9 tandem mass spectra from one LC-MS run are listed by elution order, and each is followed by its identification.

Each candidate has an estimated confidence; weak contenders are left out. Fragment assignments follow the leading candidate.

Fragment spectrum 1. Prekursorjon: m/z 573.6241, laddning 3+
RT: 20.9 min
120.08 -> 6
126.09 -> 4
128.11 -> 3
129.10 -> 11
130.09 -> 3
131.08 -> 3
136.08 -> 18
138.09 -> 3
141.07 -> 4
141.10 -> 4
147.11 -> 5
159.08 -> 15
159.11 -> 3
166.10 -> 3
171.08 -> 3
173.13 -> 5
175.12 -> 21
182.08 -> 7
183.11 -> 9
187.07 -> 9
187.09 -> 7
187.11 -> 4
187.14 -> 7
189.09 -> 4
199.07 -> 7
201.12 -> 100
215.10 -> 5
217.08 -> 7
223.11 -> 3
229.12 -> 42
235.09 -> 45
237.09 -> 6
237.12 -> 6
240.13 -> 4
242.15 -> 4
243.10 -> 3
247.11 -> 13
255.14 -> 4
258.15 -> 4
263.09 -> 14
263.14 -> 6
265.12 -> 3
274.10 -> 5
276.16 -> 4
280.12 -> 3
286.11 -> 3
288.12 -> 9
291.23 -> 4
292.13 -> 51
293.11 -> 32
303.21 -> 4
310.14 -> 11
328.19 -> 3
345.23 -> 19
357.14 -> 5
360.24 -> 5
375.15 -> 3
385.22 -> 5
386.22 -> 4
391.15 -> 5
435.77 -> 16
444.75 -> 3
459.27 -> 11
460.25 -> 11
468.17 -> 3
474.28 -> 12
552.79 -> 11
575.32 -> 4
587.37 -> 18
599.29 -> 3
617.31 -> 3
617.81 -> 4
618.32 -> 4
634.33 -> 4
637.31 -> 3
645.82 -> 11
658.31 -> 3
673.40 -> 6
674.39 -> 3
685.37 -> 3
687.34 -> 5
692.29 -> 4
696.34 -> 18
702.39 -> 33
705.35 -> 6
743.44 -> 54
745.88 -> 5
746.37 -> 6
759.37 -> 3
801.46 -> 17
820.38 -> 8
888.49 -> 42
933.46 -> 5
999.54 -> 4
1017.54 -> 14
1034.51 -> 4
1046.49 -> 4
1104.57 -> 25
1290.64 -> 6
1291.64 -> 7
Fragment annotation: 175.12: y1+, 303.21: y2+, 360.24: y3+, 474.28: y4+, 587.37: y5+, 702.39: y6+, 801.46: y7+, 888.49: y8+, 444.75: y8++, 1017.54: y9+, 1104.57: y10+, 552.79: y10++, 617.31: y11++, 1290.64: y12+, 645.82: y12++, 696.34: y13++, 745.88: y14++, 229.12: b2+, 328.19: b3+, 685.37: y6-NH3+, 637.31: y12-NH3++, 687.34: y13-H2O++, 201.12: a2+, 131.08: internal TG-CO, 141.07: internal TG-H2O, 159.08: internal TG, 159.11: internal SV-CO, 187.07: internal GE, 187.11: internal SV, 189.09: internal ES-CO, 199.07: internal ES-H2O, 215.10: internal VD, 217.08: internal ES, 240.13: internal VTG-H2O, 258.15: internal VTG, 274.10: internal GES, 288.12: internal TGE, 375.15: internal TGES, 617.81: y11++ iso1, 618.32: y11++ iso2, 1291.64: y12+ iso1
Putative peptide: DLVTGESESVDINGKR - firm, 99%
Neutral mass: 1717.850 Da

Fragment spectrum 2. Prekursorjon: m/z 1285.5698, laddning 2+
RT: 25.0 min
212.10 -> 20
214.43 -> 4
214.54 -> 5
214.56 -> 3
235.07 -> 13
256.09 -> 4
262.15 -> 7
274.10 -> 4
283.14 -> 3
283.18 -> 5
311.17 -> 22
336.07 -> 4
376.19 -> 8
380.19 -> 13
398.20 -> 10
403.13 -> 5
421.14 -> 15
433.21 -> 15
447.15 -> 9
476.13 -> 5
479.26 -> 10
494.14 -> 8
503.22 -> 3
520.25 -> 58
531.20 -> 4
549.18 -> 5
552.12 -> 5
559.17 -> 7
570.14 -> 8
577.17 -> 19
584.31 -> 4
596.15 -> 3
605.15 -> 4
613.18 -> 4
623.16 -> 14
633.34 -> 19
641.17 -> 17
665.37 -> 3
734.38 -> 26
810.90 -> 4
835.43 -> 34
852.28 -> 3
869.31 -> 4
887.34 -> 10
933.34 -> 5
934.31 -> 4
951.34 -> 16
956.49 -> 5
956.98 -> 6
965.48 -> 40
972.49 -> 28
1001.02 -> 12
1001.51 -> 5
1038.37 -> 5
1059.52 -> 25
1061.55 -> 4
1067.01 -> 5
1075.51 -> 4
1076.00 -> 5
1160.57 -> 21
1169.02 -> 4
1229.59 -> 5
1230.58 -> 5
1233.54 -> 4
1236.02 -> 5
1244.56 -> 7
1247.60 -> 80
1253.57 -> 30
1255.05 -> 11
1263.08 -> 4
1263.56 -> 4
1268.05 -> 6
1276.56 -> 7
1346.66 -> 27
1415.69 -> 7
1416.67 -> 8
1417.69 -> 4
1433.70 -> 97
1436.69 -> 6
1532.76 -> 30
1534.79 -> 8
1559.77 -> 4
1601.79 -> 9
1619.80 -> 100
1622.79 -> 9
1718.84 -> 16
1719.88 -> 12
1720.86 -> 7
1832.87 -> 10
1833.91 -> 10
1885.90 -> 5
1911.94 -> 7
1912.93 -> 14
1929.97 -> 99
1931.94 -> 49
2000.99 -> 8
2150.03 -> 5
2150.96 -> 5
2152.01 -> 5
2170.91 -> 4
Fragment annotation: 262.15: y2+, 376.19: y4+, 433.21: y5+, 520.25: y6+, 633.34: y7+, 734.38: y8+, 835.43: y9+, 972.49: y10+, 1059.52: y11+, 1160.57: y12+, 1247.60: y13+, 1346.66: y14+, 1433.70: y15+, 1532.76: y16+, 1619.80: y17+, 1929.97: y20+, 965.48: y20++, 2000.99: y21+, 1075.51: y22++, 235.07: b2+, 421.14: b4+, 570.14: b5+, 641.17: b6+, 951.34: b9+, 1038.37: b10+, 503.22: y6-NH3+, 1229.59: y13-H2O+, 1230.58: y13-NH3+, 1415.69: y15-H2O+, 1416.67: y15-NH3+, 1601.79: y17-H2O+, 1911.94: y20-H2O+, 1912.93: y20-NH3+, 956.98: y20-NH3++, 403.13: b4-H2O+, 552.12: b5-H2O+, 577.17: b6-CH4SO+, 623.16: b6-H2O+, 887.34: b9-CH4SO+, 933.34: b9-H2O+, 934.31: b9-NH3+, 613.18: a6+, 1253.57: prec-CH4SO++, 1276.56: prec-H2O++, 212.10: internal PN, 256.09: internal SGE-H2O, 274.10: internal SGE, 283.14: internal APN, 311.17: internal PNV, 336.07: internal GEC[+45.9877], 398.20: internal PNVS, 584.31: internal PNVSVS
Putative peptide: M[+15.9949]SGEC[+45.9877]APNVSVSVSTSHTTISGGGSR - good, 90%
Neutral mass: 2569.125 Da

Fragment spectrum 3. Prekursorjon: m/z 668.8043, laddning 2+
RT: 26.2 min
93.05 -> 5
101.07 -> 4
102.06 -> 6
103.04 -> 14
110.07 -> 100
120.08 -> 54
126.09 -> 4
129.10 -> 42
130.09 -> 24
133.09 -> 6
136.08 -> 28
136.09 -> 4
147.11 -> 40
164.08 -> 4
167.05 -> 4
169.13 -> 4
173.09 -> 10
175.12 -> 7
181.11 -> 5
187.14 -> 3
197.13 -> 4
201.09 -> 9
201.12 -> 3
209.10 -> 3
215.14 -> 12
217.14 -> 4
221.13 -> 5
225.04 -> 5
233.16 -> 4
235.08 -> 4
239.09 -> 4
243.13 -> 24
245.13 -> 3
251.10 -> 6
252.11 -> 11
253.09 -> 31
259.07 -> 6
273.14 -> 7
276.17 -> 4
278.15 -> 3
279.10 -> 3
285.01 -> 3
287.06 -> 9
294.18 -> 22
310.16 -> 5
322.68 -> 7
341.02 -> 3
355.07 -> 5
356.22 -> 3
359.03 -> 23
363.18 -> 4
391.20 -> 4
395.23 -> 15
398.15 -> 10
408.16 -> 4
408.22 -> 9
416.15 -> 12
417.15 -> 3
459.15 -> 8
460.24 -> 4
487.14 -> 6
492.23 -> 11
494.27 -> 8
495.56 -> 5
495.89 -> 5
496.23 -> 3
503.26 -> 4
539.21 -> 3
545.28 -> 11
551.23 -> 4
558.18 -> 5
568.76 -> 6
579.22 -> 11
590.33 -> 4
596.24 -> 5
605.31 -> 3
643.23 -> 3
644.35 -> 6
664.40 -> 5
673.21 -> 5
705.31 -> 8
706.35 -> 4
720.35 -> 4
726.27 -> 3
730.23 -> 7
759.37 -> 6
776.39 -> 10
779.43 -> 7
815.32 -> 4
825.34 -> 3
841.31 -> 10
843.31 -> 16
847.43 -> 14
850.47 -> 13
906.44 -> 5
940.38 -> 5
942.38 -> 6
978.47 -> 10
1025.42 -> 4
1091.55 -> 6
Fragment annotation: 147.11: y1+, 294.18: y2+, 395.23: y3+, 664.40: y6+, 779.43: y7+, 850.47: y8+, 494.27: y9++, 568.76: y10++, 201.09: b2+, 487.14: b4+, 558.18: b5+, 673.21: b6+, 730.23: b7+, 843.31: b8+, 942.38: b9+, 129.10: y1-H2O+, 130.09: y1-NH3+, 276.17: y2-H2O+, 1025.42: b10-H2O+, 173.09: a2+, 459.15: a4+, 815.32: a8+, 102.06: Imm-E, 110.07: Imm-H, 120.08: Imm-F
Putative peptide: AEC[+45.9877]HADGLVTFK - good, 90%
Neutral mass: 1335.594 Da

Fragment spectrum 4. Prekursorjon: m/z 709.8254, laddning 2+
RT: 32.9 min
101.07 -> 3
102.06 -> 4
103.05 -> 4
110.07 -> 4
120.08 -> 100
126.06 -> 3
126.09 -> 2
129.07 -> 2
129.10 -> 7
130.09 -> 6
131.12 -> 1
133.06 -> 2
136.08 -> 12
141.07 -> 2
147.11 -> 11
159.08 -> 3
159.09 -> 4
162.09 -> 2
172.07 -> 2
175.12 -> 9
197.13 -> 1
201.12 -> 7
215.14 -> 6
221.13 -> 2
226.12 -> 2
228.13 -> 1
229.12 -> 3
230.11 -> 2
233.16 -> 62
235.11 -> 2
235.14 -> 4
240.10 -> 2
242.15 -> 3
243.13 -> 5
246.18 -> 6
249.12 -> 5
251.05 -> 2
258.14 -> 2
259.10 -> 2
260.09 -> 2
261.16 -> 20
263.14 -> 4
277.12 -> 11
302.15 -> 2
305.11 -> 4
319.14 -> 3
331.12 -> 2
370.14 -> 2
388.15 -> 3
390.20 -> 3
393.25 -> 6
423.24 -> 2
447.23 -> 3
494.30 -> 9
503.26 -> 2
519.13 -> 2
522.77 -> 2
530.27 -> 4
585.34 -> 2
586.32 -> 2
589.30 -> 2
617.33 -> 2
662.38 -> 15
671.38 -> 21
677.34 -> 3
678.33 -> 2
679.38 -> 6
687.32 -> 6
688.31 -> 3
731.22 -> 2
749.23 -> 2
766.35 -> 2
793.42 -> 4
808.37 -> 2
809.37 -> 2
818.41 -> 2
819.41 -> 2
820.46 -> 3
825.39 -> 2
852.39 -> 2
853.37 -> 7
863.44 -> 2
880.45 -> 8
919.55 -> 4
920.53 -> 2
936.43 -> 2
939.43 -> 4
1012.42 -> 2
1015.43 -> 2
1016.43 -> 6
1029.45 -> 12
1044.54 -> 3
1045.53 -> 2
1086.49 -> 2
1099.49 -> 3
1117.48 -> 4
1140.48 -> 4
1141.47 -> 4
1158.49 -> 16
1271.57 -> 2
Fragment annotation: 147.11: y1+, 246.18: y2+, 393.25: y3+, 494.30: y4+, 679.38: y6+, 793.42: y7+, 880.45: y8+, 1029.45: y9+, 1158.49: y10+, 1271.57: y11+, 261.16: b2+, 390.20: b3+, 129.10: y1-H2O+, 130.09: y1-NH3+, 1012.42: y9-NH3+, 1140.48: y10-H2O+, 1141.47: y10-NH3+, 233.16: a2+, 172.07: internal NG, 215.14: internal LE-CO, 221.13: internal TF-CO, 230.11: internal QT, 243.13: internal LE, 249.12: internal TF, 259.10: internal SNG, 101.07: Imm-Q, 102.06: Imm-E, 120.08: Imm-F
Putative peptide: FLEC[+45.9877]SNGQTFVK - good, 90%
Neutral mass: 1417.636 Da

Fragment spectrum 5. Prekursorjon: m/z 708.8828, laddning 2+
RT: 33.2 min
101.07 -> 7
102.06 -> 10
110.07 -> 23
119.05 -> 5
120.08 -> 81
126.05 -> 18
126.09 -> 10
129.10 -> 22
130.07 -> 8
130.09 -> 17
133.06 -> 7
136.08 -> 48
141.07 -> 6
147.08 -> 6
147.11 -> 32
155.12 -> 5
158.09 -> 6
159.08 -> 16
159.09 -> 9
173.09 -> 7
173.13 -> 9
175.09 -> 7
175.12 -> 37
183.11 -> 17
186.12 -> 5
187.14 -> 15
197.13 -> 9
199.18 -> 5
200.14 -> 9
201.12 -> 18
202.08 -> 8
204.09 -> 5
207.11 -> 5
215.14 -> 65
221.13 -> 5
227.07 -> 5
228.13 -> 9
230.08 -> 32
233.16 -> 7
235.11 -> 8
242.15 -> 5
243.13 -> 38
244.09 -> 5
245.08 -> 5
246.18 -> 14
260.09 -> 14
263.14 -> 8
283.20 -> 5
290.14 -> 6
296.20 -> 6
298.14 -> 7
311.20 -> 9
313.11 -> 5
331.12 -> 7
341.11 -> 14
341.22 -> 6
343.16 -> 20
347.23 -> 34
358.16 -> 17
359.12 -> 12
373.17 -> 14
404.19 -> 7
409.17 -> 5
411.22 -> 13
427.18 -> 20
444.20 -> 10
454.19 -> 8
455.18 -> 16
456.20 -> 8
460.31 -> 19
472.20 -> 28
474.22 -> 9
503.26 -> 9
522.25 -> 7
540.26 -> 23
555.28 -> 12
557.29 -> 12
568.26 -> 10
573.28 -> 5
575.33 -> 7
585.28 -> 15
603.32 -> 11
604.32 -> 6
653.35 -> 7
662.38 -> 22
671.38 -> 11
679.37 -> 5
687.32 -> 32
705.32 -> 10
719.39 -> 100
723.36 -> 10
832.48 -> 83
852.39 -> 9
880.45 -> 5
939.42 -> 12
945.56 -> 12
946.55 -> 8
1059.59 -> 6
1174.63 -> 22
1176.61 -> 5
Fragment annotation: 147.11: y1+, 246.18: y2+, 347.23: y3+, 460.31: y4+, 662.38: y6+, 719.39: y7+, 832.48: y8+, 945.56: y9+, 1174.63: y11+, 243.13: b2+, 358.16: b3+, 472.20: b4+, 585.28: b5+, 129.10: y1-H2O+, 130.09: y1-NH3+, 454.19: b4-H2O+, 455.18: b4-NH3+, 568.26: b5-NH3+, 215.14: a2+, 557.29: a5+, 260.09: internal GSD, 341.11: internal EDN-H2O, 341.22: internal NLL, 343.16: internal DNL, 359.12: internal EDN, 373.17: internal LGSD, 102.06: Imm-E
Putative peptide: LEDNLLGSDITVK - firm, 99%
Neutral mass: 1415.751 Da

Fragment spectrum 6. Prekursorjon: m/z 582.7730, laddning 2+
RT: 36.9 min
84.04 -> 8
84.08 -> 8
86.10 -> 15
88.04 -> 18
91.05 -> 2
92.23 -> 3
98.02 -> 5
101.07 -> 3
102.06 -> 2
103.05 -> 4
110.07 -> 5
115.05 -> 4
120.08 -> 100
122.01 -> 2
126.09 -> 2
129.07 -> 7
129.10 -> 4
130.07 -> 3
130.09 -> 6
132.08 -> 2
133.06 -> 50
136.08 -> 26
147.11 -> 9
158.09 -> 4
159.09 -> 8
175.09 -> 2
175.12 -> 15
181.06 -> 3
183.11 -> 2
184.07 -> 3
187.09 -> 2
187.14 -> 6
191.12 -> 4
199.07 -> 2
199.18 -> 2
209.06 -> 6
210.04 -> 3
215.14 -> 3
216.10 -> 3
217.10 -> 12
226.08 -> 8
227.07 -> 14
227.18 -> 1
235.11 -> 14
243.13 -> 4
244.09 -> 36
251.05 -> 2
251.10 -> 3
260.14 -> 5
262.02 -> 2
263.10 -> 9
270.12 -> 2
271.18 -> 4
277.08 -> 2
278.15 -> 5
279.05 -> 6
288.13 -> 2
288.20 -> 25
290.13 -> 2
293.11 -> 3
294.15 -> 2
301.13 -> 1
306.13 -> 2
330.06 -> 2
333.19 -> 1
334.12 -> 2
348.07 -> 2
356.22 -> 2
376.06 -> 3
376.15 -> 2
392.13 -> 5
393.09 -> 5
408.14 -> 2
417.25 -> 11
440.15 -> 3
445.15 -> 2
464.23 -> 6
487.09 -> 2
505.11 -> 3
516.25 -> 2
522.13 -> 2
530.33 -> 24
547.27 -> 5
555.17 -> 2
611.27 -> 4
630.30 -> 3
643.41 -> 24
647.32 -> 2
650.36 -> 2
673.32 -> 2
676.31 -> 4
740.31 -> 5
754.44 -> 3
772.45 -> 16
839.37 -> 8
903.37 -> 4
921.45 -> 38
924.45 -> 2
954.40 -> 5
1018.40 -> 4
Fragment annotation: 175.12: y1+, 288.20: y2+, 417.25: y3+, 530.33: y4+, 643.41: y5+, 772.45: y6+, 921.45: y7+, 244.09: b2+, 393.09: b3+, 522.13: b4+, 158.09: y1-NH3+, 271.18: y2-NH3+, 754.44: y6-H2O+, 516.25: y8-H2O++, 226.08: b2-H2O+, 227.07: b2-NH3+, 376.06: b3-NH3+, 505.11: b4-NH3+, 88.04: a1+, 216.10: a2+, 356.22: internal EII, 392.13: internal C[+45.9877]EI, 84.04: Imm-E-H2O, 86.10: Imm-L/I, 101.07: Imm-Q, 102.06: Imm-E
Putative peptide: DQC[+45.9877]EIIELR - good, 90%
Neutral mass: 1163.531 Da
Probable second peptide in the scan: FDYEM[Oxidation]WMK/2 at m/z 583.24, with 147.11: y1+, 263.10: b2+, 278.15: y2+, 464.23: y3+, 611.27: y4+, 740.31: y5+, 903.37: y6+, 1018.40: y7+

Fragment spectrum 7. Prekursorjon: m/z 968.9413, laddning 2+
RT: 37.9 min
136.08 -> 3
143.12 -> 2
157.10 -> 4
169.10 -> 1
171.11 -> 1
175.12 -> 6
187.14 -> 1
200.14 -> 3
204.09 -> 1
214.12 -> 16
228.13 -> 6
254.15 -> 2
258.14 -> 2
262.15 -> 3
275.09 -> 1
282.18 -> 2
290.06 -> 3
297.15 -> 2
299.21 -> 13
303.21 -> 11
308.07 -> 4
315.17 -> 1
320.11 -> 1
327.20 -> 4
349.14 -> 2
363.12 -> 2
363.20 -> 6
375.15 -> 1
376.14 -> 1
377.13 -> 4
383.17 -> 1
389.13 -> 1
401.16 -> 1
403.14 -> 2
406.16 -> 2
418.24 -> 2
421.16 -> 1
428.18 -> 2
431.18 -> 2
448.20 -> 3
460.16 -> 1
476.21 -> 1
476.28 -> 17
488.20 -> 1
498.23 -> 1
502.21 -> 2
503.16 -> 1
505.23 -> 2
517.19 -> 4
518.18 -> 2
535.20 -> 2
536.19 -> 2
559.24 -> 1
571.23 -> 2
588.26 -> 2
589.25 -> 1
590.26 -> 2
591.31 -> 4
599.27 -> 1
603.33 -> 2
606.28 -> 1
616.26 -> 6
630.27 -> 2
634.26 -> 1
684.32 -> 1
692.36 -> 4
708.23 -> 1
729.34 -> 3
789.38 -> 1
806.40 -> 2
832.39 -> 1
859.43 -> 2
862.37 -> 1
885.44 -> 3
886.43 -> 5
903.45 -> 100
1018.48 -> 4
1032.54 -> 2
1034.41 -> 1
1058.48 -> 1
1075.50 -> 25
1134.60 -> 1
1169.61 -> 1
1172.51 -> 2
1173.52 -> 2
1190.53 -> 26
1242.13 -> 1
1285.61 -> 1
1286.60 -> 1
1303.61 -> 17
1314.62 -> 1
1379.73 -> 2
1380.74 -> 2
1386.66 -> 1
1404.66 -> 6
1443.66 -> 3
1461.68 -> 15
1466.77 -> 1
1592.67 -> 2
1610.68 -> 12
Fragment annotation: 175.12: y1+, 262.15: y2+, 363.20: y3+, 476.28: y4+, 591.31: y5+, 692.36: y6+, 806.40: y7+, 903.45: y8+, 1018.48: y9+, 1075.50: y10+, 1190.53: y11+, 1303.61: y12+, 1404.66: y13+, 1461.68: y14+, 1610.68: y15+, 157.10: b2+, 214.12: b3+, 327.20: b4+, 634.26: b7+, 862.37: b9+, 789.38: y7-NH3+, 885.44: y8-H2O+, 886.43: y8-NH3+, 1058.48: y10-NH3+, 1172.51: y11-H2O+, 1285.61: y12-H2O+, 1286.60: y12-NH3+, 1386.66: y13-H2O+, 1443.66: y14-H2O+, 1592.67: y15-H2O+, 616.26: b7-H2O+, 729.34: b8-H2O+, 299.21: a4+, 606.28: a7+, 143.12: internal GL-CO, 171.11: internal GL, 228.13: internal GGL, 290.06: internal C[+45.9877]GT-H2O, 308.07: internal C[+45.9877]GT, 320.11: internal GLC[+45.9877], 377.13: internal GGLC[+45.9877], 401.16: internal LDGD, 421.16: internal LC[+45.9877]GT, 428.18: internal DPNT, 1173.52: y11-H2O+ iso1
Putative peptide: VGGLC[+45.9877]GTLDGDPNTDLTSR - good, 90%
Neutral mass: 1935.868 Da

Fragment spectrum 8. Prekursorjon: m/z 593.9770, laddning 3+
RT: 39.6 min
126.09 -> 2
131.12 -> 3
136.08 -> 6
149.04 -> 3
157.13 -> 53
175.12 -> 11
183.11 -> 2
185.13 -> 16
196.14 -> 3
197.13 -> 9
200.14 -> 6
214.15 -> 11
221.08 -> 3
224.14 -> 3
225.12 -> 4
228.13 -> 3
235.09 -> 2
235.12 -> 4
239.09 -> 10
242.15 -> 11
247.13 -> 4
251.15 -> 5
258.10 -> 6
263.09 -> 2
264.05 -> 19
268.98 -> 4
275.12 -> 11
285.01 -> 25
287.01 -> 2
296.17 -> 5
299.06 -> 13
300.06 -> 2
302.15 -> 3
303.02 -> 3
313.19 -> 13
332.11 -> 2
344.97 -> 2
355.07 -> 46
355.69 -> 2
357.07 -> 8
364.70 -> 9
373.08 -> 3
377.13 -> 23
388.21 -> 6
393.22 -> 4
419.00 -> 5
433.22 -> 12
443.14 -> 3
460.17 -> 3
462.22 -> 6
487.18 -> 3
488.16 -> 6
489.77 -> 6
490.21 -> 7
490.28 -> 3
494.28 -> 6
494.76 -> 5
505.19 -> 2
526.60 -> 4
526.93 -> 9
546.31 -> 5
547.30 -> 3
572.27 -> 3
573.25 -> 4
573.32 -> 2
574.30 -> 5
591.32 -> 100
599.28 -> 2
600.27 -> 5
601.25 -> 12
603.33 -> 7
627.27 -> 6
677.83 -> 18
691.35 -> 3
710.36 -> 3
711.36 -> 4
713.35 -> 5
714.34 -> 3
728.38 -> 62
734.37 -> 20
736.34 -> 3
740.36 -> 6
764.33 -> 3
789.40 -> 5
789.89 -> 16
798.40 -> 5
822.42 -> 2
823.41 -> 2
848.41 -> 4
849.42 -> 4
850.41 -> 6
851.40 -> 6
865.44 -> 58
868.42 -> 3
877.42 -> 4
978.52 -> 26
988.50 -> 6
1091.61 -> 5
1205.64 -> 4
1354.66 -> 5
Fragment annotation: 175.12: y1+, 393.22: y3+, 494.28: y4+, 591.32: y5+, 296.17: y5++, 728.38: y6+, 364.70: y6++, 865.44: y7+, 433.22: y7++, 978.52: y8+, 489.77: y8++, 1091.61: y9+, 546.31: y9++, 1205.64: y10+, 603.33: y10++, 677.83: y11++, 734.37: y12++, 798.40: y13++, 185.13: b2+, 313.19: b3+, 711.36: y6-NH3+, 355.69: y6-H2O++, 848.41: y7-NH3+, 789.40: y13-H2O++, 789.89: y13-NH3++, 157.13: a2+, 200.14: internal NI-CO, 214.15: internal LQ-CO, 228.13: internal NI, 235.09: internal LC[+45.9877]-CO, 235.12: internal HP, 242.15: internal LQ, 247.13: internal HH-CO, 251.15: internal IH, 263.09: internal LC[+45.9877], 264.05: internal C[+45.9877]N, 275.12: internal HH, 377.13: internal LC[+45.9877]N, 388.21: internal IHH, 490.21: internal LC[+45.9877]NI, 505.19: internal QLC[+45.9877]N, 849.42: y7-NH3+ iso1
Putative peptide: ALQLC[+45.9877]NIIHHPTFAR - good, 90%
Neutral mass: 1778.909 Da

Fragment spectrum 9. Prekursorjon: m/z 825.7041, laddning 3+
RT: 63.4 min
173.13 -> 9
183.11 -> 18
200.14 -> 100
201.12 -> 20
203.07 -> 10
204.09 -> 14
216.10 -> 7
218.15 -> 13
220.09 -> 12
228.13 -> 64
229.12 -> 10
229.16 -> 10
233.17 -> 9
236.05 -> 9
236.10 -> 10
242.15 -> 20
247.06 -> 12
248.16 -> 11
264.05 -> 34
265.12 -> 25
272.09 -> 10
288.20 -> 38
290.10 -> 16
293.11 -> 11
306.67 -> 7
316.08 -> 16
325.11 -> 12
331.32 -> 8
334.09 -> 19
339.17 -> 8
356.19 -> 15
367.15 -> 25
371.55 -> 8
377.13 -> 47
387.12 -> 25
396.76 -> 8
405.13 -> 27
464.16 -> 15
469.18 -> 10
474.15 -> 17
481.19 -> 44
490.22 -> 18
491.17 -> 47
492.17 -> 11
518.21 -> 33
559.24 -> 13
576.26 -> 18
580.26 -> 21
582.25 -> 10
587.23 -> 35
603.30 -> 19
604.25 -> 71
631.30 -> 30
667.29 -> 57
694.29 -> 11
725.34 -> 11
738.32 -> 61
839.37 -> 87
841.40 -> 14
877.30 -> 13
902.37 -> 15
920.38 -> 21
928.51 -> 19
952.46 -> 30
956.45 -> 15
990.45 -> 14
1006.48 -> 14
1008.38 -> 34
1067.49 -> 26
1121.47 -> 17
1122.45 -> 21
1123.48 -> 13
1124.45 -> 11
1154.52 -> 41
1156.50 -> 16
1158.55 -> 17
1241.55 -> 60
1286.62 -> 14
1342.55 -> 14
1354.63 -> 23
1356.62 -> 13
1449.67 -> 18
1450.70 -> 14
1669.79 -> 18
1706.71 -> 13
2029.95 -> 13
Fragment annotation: 218.15: y2+, 367.15: y3+, 481.19: y4+, 580.26: y5+, 667.29: y6+, 738.32: y7+, 839.37: y8+, 952.46: y9+, 1067.49: y10+, 1154.52: y11+, 1241.55: y12+, 1354.63: y13+, 228.13: b2+, 377.13: b3+, 491.17: b4+, 604.25: b5+, 1008.38: b9+, 1121.47: b10+, 201.12: y2-NH3+, 464.16: y4-NH3+, 1450.70: y14-NH3+, 474.15: b4-NH3+, 587.23: b5-NH3+, 200.14: a2+, 576.26: a5+, 203.07: internal SD, 229.12: internal DI, 236.05: internal C[+45.9877]N-CO, 247.06: internal PC[+45.9877], 264.05: internal C[+45.9877]N, 272.09: internal SSD-H2O, 290.10: internal SSD, 316.08: internal PC[+45.9877]S-H2O, 334.09: internal PC[+45.9877]S, 405.13: internal PC[+45.9877]SA, 490.22: internal LC[+45.9877]NI, 518.21: internal PC[+45.9877]SAL, 631.30: internal PC[+45.9877]SALL
Putative peptide: NLC[+45.9877]NIPC[+45.9877]SALLSSDITASVNC[+45.9877]AK - good, 90%
Neutral mass: 2474.090 Da

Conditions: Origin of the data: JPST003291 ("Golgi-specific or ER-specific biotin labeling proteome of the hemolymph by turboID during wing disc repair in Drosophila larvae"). Source organism: Drosophila melanogaster. Larval hemolymph was collected; biotinylated proteins were captured on NeutrAvidin beads, trypsin-digested and desalted on SDB tips. Peptides ran on EASY-nLC 1200 with a C18 nano column and Q Exactive in data-dependent mode, with label-free quantification. Recorded for this sample: material: larval hemolymph; genotype: fat body Mgat2-V5-TurboID (Golgi-targeted); treatment: wing disc ablation. The digesting enzyme was trypsin. For these measurements the instrument was Q Exactive and fragmentation was done by HCD.